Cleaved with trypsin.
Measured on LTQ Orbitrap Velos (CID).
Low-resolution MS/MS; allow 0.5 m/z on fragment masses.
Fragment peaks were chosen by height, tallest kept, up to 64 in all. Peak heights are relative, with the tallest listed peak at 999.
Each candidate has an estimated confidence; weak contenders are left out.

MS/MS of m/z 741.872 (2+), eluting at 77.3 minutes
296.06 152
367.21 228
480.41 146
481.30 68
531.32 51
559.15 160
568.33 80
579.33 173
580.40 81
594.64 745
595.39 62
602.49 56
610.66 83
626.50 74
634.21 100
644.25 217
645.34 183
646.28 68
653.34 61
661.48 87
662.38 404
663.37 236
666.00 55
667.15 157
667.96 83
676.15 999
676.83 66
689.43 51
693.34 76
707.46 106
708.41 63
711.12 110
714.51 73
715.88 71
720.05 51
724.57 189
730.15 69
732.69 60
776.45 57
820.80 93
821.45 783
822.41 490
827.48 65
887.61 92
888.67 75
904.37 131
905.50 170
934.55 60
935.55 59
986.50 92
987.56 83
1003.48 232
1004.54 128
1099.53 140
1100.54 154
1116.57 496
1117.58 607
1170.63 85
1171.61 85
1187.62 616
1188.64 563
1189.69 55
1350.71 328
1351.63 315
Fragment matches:
296.06: y2+
367.21: y3+
480.41: y4+
579.33: y5+
707.46: y6+
821.45: y7+
934.55: y8+
662.38: b5+
776.45: b6+
904.37: b7+
1003.48: b8+
1116.57: b9+
1187.62: b10+
1350.71: b11+
689.43: y6-H2O+
531.32: b4-H2O+
644.25: b5-H2O+
986.50: b8-NH3+
1099.53: b9-NH3+
1170.63: b10-NH3+
580.40: y5+ M+1
708.41: y6+ M+1
822.41: y7+ M+1
1004.54: b8+ M+1
1188.64: b10+ M+1
1351.63: b11+ M+1
Proposed peptide: FNTWINQVIAYN
Est. probability: 99%
PTMs: none
Chemical formula: C70H99N17O19
Matched intensity: 52%
Cleavages seen: 8 of 11
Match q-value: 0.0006